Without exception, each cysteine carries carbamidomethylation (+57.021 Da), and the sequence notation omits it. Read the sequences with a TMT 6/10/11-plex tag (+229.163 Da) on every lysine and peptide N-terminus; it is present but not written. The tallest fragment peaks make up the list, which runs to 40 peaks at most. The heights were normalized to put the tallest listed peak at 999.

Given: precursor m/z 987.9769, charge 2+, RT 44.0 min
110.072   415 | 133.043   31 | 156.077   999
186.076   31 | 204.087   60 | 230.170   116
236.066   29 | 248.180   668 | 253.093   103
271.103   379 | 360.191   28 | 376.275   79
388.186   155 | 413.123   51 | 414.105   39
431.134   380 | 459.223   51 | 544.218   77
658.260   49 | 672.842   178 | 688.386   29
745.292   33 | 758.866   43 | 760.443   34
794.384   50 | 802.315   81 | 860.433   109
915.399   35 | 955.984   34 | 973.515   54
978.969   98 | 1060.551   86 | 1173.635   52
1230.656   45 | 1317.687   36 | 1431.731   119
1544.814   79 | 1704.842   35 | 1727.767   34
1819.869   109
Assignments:
156.077  y1 +H
271.103  y2 +D
431.134  y3 +C
544.218  y4 +I
658.260  y5 +N
745.292  y6 +S
802.315  y7 +G
915.399  y8 +L
688.386  b4
860.433  b6 +GD
973.515  b7 +L
1060.551  b8 +S
1173.635  b9 +L
1230.656  b10 +G
1317.687  b11 +S
1431.731  b12 +N
1544.814  b13 +I
1704.842  b14 +C
1819.869  b15 +D
253.093  y2-H2O
413.123  y3-H2O
978.969  precursor-H2O 2+
110.072  immonium H
133.043  immonium C(cam)
230.170  cleaved tag
Shortlist:
1. Q[-17.0265]YLAGDLSLGSNICDH	0.70
Precursor neutral mass: 1973.939 Da

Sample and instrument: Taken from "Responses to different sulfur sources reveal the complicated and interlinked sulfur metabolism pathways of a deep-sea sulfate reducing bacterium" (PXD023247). Organism: Oceanidesulfovibrio marinus. Recorded for this sample: run type: fraction series; strain: CS1; material: cells. Proteins were subjected to digestion with trypsin. How were the spectra acquired? On Q Exactive Plus, using HCD.